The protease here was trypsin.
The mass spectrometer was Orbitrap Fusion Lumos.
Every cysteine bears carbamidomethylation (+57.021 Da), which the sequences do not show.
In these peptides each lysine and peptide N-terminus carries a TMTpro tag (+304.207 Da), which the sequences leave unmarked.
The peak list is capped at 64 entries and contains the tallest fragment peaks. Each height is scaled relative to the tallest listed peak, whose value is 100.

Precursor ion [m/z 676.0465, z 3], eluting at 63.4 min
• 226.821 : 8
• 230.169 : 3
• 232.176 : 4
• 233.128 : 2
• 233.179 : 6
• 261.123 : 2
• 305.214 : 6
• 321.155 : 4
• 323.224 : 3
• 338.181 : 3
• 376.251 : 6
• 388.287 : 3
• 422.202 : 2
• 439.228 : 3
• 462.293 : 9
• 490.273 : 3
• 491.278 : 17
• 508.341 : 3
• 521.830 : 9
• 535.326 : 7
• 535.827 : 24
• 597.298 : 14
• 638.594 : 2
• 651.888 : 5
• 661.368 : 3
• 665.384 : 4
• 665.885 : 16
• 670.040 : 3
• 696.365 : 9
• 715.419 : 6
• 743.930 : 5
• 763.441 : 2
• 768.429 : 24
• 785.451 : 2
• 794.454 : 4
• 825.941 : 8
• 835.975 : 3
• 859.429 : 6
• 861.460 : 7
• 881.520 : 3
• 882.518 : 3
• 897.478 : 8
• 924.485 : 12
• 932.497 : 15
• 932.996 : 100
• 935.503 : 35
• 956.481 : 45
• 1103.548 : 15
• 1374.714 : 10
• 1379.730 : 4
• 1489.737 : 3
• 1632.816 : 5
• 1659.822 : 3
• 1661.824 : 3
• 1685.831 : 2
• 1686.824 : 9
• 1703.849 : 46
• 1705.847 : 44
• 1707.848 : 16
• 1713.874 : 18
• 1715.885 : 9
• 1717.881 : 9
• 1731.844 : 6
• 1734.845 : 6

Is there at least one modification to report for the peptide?
None to report.

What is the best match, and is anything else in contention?
ADKFPYVGTTYR
Posterior probability: 99%

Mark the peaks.
305.214 = whole tag, 321.155 = y2-NH3, 338.181 = y2, 376.251 = b1, 422.202 = y3-NH3, 439.228 = y3, 462.293 = b3++, 491.278 = b2, 535.827 = b4++, 597.298 = y5, 665.885 = b6++, 670.040 = p-H2O+++, 696.365 = y6, 715.419 = b7++, 743.930 = b8++, 768.429 = y10++, 785.451 = b9-H2O++, 794.454 = b9++, 825.941 = y11++, 835.975 = b10-H2O++, 859.429 = y7, 956.481 = y8, 1103.548 = y9